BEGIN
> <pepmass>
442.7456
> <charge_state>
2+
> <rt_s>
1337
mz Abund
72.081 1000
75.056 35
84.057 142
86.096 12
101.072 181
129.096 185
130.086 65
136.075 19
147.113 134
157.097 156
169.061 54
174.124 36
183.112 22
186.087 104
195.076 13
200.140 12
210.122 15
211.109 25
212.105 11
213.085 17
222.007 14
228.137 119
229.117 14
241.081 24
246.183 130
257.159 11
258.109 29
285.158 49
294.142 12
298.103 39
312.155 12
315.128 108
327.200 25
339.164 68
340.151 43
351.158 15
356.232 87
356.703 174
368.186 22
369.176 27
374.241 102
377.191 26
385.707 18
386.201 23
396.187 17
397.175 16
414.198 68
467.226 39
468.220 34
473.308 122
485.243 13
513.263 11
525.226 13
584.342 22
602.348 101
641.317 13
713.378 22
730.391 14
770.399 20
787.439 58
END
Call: INEGLNPK
P(correct): 95%
Modified residues: none | Theoretical neutral mass: 883.4763 Da | Mass error: +0.4 ppm | Intensity explained: 16% | Cleavages seen: 5 of 7 | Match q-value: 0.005 | Protein match: Phospho-N-acetylmuramoyl-pentapeptide-transferase (mraY, Q04MC4) | Protein positions: 105-112 | Observed mass: 883.477 Da | Order not shown by the fragments: E3-G4, L5-N6
Assigned peaks: imm(L/I) = 86.096 | y1-NH3 = 130.086 | y1 = 147.113 | a2 = 200.140 | b2-H2O = 210.122 | b2-NH3 = 211.109 | b2 = 228.137 | b3-H2O = 339.164 | b3-NH3 = 340.151 | y7-H2O 2+ = 377.191 | y7 2+ = 386.201 | b4-H2O = 396.187 | b4-NH3 = 397.175 | b4 = 414.198 | b6 = 641.317

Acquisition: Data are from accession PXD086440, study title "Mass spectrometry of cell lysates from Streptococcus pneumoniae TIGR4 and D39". The study's record names Streptococcus pneumoniae TIGR4 and Streptococcus pneumoniae D39. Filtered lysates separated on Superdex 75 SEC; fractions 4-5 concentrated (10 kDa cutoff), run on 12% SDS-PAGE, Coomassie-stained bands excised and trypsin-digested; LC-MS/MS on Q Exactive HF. Conditions of this sample: strain: D39; genotype: wild type; material: cell lysate; extract: size-exclusion fractions 4-5, >10 kDa, SDS-PAGE band. Protein cleavage by trypsin. Recorded on Q Exactive HF.